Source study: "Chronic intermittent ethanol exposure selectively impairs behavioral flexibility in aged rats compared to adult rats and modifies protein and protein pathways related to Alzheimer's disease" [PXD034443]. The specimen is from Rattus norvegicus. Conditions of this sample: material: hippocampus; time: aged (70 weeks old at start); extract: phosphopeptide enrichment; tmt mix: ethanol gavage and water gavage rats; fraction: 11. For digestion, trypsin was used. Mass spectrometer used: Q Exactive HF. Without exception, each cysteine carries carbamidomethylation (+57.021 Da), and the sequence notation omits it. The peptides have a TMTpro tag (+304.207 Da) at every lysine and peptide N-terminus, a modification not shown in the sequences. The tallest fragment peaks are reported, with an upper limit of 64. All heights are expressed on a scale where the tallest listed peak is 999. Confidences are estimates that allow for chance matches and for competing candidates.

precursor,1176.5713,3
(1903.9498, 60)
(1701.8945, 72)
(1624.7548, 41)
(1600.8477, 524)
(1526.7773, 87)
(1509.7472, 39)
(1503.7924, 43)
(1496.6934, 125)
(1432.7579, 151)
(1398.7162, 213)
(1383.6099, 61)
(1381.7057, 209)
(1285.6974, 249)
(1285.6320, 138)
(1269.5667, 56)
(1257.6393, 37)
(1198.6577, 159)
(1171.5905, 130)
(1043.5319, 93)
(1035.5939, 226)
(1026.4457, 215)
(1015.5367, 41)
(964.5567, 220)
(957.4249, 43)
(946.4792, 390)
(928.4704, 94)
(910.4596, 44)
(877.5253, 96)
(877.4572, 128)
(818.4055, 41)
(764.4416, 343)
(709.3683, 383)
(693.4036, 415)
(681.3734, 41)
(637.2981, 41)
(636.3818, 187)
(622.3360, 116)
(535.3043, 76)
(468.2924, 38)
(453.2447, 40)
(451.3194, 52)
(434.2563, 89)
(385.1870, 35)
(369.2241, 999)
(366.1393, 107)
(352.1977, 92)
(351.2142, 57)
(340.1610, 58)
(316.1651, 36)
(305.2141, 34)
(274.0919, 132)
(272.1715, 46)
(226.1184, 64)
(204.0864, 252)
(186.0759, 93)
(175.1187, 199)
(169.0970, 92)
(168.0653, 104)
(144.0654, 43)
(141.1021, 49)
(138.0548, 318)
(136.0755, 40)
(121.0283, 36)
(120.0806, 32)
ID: ETSSPAS[+79.9663]PQNLQSDTPAFSYASLAGPAVPPR
Match confidence: very likely, 95%
Runners-up: ETSS[+79.9663]PASPQNLQSDTPAFSYASLAGPAVPPR - long shot, 5%
Modifications: phosphorylation on S7
Elemental formula: C145[13C]7H237N38[15N]2O54P
Calculated mass: 3526.6942 Da
Observed mass: 3526.692 Da
Residues whose order the peaks leave open: P5-A6, S7-Q9, S13-D14, P26-A27
Identified fragments under the best match: 120.08 imm. F; 136.08 imm. Y; 141.10 int PA-28; 169.10 int PA; 175.12 y1; 226.12 int PQ; 272.17 y2; 305.21 tag ion; 316.17 int PAF; 340.16 int PQN; 351.21 y3-18; 352.20 y3-17; 369.22 y3; 434.26 b1; 453.24 int PQNL; 468.29 y4; 535.30 b2; 622.34 b3; 636.38 y6; 637.30 int PAFSYA; 681.37 a4; 693.40 y7; 709.37 b4; 764.44 y8; 877.46 b6; 877.53 y9; 946.48 b7-98; 964.56 y10; 1026.45 b7-18; 1035.59 y11; 1043.53 b8-98; 1171.59 b9-98; 1198.66 y12; 1269.57 b9; 1285.63 b10-98; 1285.70 y13; 1383.61 b10; 1398.72 b11-98; 1432.76 y14; 1496.69 b11; 1503.79 y15; 1526.78 b12-98; 1600.85 y16; 1624.75 b12; 1701.89 y17; 1903.95 y19